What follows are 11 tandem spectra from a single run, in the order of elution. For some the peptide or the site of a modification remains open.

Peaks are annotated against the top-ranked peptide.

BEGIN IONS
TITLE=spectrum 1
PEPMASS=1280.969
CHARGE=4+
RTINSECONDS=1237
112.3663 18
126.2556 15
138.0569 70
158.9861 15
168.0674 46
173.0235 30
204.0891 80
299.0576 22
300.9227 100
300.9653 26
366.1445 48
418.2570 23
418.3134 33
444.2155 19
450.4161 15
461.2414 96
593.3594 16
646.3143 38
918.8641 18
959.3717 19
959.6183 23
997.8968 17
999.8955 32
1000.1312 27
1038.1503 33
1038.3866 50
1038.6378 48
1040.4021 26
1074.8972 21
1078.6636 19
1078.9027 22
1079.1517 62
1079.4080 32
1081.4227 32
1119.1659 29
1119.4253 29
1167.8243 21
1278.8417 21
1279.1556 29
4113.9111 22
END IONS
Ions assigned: nothing assigned
Candidates: unassigned

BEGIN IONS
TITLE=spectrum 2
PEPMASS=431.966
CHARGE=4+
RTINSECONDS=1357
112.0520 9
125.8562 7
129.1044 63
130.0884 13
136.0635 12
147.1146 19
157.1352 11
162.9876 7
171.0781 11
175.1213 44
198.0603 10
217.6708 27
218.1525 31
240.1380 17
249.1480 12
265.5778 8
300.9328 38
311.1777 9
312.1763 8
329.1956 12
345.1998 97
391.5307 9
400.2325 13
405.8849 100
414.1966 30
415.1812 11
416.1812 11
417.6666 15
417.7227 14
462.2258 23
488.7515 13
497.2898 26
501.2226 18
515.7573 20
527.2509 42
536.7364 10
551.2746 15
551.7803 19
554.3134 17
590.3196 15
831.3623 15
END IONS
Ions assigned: nothing assigned
Candidates: no reliable match

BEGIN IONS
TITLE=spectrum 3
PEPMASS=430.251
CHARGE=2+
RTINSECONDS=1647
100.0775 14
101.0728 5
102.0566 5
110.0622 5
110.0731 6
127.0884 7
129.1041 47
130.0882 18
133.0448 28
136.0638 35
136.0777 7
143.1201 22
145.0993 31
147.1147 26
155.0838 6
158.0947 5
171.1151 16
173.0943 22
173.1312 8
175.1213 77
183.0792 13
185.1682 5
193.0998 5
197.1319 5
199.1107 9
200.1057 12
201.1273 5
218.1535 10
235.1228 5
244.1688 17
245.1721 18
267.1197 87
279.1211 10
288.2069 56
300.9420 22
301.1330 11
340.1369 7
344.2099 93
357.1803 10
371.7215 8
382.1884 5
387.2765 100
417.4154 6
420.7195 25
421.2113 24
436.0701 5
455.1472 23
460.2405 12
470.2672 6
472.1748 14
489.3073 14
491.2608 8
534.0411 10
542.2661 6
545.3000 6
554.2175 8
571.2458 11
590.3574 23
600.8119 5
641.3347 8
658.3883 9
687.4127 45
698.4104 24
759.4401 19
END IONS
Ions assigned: 147.1147 [y1], 218.1535 [y2], 489.3073 [y5], 590.3574 [y6], 687.4127 [y7], 344.2099 [y7^2], 173.0943 [b2], 129.1041 [y1-18], 130.0882 [y1-17], 201.1273 [y2-17], 155.0838 [b2-18], 145.0993 [a2], 357.1803 [internal PTSA], 470.2672 [internal PTSAI]
Candidates:
1) ATPTSAIAK (75%)
2) something else (25%)

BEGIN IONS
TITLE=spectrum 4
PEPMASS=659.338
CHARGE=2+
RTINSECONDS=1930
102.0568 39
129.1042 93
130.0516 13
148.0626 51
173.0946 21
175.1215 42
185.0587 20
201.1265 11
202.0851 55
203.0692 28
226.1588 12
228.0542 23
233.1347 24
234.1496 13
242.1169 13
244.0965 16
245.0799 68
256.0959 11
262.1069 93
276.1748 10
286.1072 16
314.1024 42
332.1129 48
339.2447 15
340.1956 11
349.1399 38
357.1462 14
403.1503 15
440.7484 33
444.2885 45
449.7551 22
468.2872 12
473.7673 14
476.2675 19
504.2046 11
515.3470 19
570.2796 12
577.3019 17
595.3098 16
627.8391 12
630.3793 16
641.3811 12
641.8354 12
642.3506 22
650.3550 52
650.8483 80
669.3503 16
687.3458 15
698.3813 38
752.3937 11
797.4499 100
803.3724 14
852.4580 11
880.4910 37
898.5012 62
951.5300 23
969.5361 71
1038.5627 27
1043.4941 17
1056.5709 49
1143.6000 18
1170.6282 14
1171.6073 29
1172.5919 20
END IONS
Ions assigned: nothing assigned
Candidates: unassigned

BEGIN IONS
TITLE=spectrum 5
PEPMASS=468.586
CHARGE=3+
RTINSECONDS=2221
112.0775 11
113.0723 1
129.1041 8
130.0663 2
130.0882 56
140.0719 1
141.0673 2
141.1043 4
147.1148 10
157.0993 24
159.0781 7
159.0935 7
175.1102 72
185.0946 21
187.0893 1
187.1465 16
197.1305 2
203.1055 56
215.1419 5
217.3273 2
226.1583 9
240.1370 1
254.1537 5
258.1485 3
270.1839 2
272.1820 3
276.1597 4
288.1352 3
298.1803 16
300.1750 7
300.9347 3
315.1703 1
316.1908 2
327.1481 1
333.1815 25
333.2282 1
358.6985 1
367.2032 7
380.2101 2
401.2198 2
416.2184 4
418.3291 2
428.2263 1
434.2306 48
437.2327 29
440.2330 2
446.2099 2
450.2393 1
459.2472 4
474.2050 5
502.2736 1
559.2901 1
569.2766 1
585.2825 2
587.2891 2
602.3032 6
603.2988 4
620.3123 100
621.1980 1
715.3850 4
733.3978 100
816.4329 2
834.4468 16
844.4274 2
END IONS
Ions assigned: nothing assigned
Candidates: none found

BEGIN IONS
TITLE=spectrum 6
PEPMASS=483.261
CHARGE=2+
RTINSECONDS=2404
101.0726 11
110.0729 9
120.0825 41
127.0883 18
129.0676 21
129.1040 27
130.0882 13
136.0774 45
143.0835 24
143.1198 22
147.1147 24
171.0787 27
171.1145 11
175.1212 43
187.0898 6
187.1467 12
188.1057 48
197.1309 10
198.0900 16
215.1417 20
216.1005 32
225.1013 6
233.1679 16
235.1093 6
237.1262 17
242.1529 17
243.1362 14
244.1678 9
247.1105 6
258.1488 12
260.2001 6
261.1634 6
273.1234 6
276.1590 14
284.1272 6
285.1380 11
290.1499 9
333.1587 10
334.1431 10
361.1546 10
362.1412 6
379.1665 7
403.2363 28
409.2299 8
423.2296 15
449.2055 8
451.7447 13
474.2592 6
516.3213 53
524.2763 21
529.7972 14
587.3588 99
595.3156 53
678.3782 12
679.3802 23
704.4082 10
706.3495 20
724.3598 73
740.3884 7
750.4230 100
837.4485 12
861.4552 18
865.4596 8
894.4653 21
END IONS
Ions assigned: 147.1147 [y1], 276.1590 [y2], 423.2296 [y3], 524.2763 [y4], 595.3156 [y5], 724.3598 [y6], 837.4485 [y7], 894.4653 [y8], 129.0676 [b2], 242.1529 [b3], 129.1040 [y1-18], 130.0882 [y1-17], 258.1488 [y2-18], 706.3495 [y6-18], 101.0726 [a2], 449.2055 [internal EATF], 120.0825 [imm F]
Candidates:
1) AGLEATFEK (90%)
Chemical formula: C43H68N10O15; Share of listed intensity explained: 31%; Stretches of unproven order: none

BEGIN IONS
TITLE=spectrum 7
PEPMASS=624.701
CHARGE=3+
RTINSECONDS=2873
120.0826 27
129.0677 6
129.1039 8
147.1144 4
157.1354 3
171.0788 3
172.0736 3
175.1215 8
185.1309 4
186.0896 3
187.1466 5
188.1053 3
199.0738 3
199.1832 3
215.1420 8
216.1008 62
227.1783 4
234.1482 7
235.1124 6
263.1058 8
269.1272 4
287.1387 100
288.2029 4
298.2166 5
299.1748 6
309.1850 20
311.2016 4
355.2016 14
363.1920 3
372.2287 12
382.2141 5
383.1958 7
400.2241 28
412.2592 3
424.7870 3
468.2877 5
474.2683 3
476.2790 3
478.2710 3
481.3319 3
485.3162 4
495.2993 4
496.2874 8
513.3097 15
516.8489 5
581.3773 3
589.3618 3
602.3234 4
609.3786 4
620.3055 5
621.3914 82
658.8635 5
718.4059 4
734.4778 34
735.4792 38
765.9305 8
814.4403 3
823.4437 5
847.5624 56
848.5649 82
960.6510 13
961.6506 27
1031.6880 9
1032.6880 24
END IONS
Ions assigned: nothing assigned
Candidates: none found

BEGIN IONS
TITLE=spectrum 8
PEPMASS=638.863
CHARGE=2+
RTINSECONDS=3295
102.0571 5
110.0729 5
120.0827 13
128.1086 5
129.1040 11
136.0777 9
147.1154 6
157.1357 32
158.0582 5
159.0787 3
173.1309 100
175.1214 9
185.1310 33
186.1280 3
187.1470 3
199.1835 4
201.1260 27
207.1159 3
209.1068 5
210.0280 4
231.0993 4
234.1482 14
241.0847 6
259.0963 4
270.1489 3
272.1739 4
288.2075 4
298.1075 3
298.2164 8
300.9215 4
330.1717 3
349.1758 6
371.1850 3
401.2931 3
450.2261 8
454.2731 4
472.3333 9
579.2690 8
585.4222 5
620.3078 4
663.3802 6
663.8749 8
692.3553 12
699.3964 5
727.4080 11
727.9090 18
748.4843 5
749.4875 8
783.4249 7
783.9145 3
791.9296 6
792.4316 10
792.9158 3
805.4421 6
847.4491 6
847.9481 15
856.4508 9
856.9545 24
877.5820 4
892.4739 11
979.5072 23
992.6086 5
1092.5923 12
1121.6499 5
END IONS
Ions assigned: nothing assigned
Candidates: unknown

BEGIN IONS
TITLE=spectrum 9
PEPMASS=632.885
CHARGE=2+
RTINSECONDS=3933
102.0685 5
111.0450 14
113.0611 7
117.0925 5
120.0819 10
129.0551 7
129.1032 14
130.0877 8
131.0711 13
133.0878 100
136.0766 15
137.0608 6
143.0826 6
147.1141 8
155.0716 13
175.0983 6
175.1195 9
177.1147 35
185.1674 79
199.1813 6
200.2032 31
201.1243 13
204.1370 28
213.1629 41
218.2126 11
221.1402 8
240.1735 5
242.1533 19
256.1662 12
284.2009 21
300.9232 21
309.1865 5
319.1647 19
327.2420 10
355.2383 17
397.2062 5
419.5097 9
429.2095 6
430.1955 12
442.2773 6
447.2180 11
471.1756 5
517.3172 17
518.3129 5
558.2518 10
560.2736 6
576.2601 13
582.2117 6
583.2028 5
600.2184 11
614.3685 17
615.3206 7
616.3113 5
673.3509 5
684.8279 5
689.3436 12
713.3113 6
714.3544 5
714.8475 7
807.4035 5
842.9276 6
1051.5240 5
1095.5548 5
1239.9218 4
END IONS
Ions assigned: nothing assigned
Candidates: no peptide assigned

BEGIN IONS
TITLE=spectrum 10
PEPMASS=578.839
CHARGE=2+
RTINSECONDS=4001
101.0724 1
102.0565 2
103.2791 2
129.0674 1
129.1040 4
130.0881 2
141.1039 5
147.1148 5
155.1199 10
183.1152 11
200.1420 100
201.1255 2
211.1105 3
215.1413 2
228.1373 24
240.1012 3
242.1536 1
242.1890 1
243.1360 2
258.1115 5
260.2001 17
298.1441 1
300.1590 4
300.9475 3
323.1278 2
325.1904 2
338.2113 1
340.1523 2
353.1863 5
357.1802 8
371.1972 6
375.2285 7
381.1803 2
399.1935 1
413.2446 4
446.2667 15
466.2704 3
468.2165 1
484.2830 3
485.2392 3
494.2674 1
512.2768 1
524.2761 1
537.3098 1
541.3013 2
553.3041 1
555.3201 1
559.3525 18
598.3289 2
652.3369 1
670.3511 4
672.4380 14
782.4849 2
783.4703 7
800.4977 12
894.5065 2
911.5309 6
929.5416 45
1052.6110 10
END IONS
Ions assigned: 147.1148 [y1], 559.3525 [y5], 672.4380 [y6], 800.4977 [y7], 242.1536 [b2], 357.1802 [b3], 485.2392 [b4], 598.3289 [b5], 129.1040 [y1-18], 130.0881 [y1-17], 782.4849 [y7-18], 783.4703 [y7-17], 340.1523 [b3-17], 468.2165 [b4-17], 652.3369 [b6-17], 101.0724 [imm Q], 102.0565 [imm E]
Candidates:
1) IQDQIAELVK (85%)
2) something else (15%)
Chemical formula: C51H89N13O17; Share of listed intensity explained: 21%; Stretches of unproven order: I1-Q2, A6-V9

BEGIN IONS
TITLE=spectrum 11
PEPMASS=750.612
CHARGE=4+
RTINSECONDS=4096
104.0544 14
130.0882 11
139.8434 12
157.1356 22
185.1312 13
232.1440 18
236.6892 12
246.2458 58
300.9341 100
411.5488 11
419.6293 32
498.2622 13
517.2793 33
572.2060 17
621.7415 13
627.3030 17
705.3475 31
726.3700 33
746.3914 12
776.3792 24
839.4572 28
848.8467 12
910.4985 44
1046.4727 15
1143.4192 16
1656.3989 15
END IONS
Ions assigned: nothing assigned
Candidates: no confident match

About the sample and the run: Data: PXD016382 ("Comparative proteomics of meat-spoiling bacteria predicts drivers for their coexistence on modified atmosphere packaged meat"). Experimental condition: material: bacterial cells; medium: meat simulation medium; time: exponential growth phase. Enzyme used for proteolysis: trypsin. These are HCD spectra acquired on Q Exactive HF-X.